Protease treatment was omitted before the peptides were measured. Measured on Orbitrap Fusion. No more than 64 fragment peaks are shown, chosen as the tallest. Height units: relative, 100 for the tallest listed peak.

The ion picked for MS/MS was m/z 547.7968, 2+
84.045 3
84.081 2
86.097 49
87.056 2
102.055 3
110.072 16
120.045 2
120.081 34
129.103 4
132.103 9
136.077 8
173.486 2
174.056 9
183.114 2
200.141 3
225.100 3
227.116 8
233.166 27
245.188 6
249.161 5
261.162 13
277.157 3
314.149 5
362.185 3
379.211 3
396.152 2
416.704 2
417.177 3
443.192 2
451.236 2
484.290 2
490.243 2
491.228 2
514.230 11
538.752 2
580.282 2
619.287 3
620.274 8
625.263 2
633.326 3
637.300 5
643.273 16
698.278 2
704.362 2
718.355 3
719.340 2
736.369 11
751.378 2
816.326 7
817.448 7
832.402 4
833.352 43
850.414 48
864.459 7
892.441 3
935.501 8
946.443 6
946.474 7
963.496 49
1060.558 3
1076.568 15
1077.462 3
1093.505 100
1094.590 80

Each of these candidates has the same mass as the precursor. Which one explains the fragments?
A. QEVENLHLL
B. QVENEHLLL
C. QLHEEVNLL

QLHEEVNLL, candidate C. b and y ion matches: 4 for A, 4 for B and 7 for C.

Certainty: firm, 99%
Labelled peaks: immonium E-H2O (84.045), immonium L/I (86.097), immonium N (87.056), immonium E (102.055), immonium H (110.072), y1 (132.103), y2 (245.188), b3-NH3 (362.185), b3 (379.211), HEE internal (396.152), b7-H2O++ (416.704), b4-H2O (490.243), b4-NH3 (491.228), b5-H2O (619.287), b5-NH3 (620.274), b5 (637.300), b6-H2O (718.355), b6-NH3 (719.340), b6 (736.369), b7-H2O (832.402), b7 (850.414), a8 (935.501), b8-NH3 (946.474), b8 (963.496), precursor (1094.590)